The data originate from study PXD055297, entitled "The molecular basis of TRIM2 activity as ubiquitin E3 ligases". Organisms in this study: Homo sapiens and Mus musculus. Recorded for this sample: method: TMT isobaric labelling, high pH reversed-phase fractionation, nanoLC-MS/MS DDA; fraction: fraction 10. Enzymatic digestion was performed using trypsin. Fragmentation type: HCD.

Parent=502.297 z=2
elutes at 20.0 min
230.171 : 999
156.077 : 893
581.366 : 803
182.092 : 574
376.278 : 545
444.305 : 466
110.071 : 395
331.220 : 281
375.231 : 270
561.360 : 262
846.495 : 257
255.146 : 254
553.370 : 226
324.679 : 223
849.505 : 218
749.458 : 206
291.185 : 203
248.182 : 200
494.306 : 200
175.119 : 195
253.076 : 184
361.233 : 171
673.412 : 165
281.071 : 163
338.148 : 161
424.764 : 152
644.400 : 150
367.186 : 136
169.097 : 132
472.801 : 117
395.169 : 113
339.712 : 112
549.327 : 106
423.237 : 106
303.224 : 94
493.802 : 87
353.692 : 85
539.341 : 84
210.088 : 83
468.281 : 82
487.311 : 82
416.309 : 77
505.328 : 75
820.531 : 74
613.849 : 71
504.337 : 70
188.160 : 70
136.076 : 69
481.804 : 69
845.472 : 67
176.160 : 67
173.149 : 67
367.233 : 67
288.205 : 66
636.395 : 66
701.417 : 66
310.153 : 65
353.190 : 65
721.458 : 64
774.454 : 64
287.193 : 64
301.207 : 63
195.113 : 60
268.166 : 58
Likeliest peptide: [TMT6plex]-TLHPAVH
Match confidence: near certain, 98%
Elemental formula: C43[13C]4H75N12[15N]O11
Share of listed intensity explained: 46%
Bond coverage: 6 of 6
Identified fragments: 110.071 = imm H, 156.077 = y1, 230.171 = tag ion, 255.146 = y2, 268.166 = internal PAV, 303.224 = a1, 331.220 = b1, 339.712 = b4^2+, 375.231 = b5^2+, 416.309 = a2, 423.237 = y4, 424.764 = b6^2+, 444.305 = b2, 553.370 = a3, 581.366 = b3, 721.458 = a5, 749.458 = b5